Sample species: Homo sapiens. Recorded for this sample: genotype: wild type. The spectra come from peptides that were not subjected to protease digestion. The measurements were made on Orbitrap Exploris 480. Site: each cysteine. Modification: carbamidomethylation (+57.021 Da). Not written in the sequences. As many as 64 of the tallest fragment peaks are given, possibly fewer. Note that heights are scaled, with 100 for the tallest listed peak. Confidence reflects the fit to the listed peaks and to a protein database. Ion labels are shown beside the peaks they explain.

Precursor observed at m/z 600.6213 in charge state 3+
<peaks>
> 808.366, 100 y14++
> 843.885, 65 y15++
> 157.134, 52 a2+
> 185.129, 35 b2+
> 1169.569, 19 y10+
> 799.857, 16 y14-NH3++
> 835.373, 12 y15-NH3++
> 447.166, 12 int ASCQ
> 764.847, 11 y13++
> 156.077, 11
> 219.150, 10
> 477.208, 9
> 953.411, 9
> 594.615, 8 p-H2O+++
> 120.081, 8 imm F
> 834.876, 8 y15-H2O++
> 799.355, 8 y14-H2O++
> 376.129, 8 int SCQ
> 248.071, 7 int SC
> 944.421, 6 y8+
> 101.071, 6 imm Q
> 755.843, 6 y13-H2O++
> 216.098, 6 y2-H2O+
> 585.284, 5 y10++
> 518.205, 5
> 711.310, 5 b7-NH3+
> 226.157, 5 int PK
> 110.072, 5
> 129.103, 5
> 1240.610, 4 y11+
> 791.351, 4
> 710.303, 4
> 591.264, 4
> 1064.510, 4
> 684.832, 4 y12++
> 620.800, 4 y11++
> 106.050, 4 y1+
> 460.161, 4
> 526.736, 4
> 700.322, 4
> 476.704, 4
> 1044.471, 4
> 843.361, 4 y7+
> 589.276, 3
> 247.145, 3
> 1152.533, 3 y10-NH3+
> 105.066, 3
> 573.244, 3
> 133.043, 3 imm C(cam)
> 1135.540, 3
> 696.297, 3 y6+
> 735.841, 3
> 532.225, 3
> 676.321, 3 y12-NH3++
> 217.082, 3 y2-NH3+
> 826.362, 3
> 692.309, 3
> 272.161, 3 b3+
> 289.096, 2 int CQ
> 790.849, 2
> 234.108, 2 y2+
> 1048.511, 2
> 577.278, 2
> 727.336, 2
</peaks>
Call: LASCQAPKTFKSCSQS
Est. probability: 99%
Modified residues: only the fixed ones; Mass error: +4.4 ppm; Intensity explained: 78%; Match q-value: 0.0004